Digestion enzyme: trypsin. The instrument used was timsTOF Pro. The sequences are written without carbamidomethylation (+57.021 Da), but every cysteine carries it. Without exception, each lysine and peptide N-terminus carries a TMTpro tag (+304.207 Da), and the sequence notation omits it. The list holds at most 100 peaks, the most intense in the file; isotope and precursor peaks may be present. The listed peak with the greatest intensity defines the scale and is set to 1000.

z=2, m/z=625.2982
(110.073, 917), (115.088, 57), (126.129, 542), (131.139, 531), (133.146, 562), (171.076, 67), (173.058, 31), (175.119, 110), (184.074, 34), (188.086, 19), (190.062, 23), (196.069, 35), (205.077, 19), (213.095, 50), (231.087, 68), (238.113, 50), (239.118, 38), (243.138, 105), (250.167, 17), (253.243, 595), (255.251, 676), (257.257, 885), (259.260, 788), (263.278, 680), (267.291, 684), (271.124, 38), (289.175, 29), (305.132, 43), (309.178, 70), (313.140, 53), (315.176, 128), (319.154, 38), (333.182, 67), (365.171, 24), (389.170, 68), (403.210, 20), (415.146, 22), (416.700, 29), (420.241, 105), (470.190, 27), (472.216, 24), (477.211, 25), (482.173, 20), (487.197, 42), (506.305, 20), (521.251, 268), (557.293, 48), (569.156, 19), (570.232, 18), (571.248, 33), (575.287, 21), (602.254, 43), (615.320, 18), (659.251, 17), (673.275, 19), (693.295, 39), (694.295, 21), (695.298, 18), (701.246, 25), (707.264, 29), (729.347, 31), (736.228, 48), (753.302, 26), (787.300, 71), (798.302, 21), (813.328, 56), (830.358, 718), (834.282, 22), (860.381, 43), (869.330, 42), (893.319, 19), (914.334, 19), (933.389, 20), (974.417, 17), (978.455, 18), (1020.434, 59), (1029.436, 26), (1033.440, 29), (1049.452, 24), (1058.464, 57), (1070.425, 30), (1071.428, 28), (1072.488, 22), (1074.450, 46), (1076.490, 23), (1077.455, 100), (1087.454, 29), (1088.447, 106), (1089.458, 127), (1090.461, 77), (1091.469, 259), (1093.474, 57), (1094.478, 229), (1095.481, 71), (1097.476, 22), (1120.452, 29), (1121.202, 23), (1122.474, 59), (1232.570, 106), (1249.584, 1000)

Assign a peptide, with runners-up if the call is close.
DHGDMTNR
Probability correct: 95%

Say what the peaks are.
175.12 [y1], 521.25 [y4], 693.30 [y6], 830.36 [y7], 420.24 [b1], 557.29 [b2], 729.35 [b4], 365.17 [b4(2+)], 860.38 [b5], 813.33 [y7-NH3], 472.22 [b6-H2O(2+)], 1058.46 [b7-NH3], 1249.58 [prec], 110.07 [H immonium], 126.13 [tag reporter], 131.14 [tag reporter], 133.15 [tag reporter], 694.30 [y6 iso1], 695.30 [y6 iso2]

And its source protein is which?
Pre-mRNA-processing-splicing factor 8 (Prpf8, A0A9J7GDA7), residues 72 to 79; number of other genes with the same peptide: 1.

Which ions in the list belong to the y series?
y1, y4, y6 and y7.

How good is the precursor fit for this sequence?
Compared with the calculated m/z (625.2994), the error amounts to -1.9 ppm.